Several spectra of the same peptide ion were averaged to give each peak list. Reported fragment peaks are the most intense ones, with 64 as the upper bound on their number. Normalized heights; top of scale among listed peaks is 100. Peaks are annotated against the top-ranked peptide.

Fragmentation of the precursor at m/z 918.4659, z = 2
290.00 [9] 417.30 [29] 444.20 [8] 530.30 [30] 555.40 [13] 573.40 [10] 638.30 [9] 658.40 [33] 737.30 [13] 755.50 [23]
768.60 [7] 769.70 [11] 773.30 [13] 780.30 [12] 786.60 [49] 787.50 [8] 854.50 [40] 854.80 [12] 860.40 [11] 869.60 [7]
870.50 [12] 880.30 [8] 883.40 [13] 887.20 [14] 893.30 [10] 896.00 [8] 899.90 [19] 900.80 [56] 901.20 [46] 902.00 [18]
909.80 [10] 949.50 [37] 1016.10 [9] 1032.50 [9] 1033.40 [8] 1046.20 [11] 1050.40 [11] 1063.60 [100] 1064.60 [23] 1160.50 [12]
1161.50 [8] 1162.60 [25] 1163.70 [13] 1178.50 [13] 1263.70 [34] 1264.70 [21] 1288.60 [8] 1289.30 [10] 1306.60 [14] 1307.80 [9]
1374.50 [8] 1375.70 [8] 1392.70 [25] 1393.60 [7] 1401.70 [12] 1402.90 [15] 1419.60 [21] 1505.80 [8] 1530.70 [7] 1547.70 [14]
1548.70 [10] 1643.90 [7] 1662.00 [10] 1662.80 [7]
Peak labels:
y3+ 417.30
y4+ 530.30
y5+ 658.40
y6+ 786.60
y7+ 949.50
y8+ 1063.60
y9+ 1162.60
y10+ 1263.70
y11+ 1392.70
y12+ 1505.80
b5+ 444.20
b6+ 573.40
b8+ 773.30
b10+ 1050.40
b11+ 1178.50
b12+ 1306.60
b13+ 1419.60
b14+ 1547.70
y6-H2O+ 768.60
y11-NH3+ 1375.70
b6-H2O+ 555.40
b8-H2O+ 755.50
b9-H2O+ 869.60
b9-NH3+ 870.50
b10-H2O+ 1032.50
b11-H2O+ 1160.50
b12-H2O+ 1288.60
b13-H2O+ 1401.70
b14-NH3+ 1530.70
y14+ or b15+ 1662.00
parent-H2O++ 909.80
y6+ 13C 787.50
y8+ 13C 1064.60
b11-H2O+ 13C 1161.50
y9+ 13C 1163.70
y10+ 13C 1264.70
y11+ 13C 1393.60
b14+ 13C 1548.70
Shortlist:
- SSGVLETVNYQQLQNR (firm)
Molecular formula: C77H126N24O28; Monoisotopic mass: 1834.9173 Da; Matched intensity: 64%; Cleavages seen: 11 of 15; Protein: Myosin-51 (myo51, O74805); Stretches of unproven order: S1-V4, N15-R16

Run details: The biological material was derived from Schizosaccharomyces pombe. Fragmentation was done with CID. Fragment masses are of low resolution, good to about 0.5 m/z.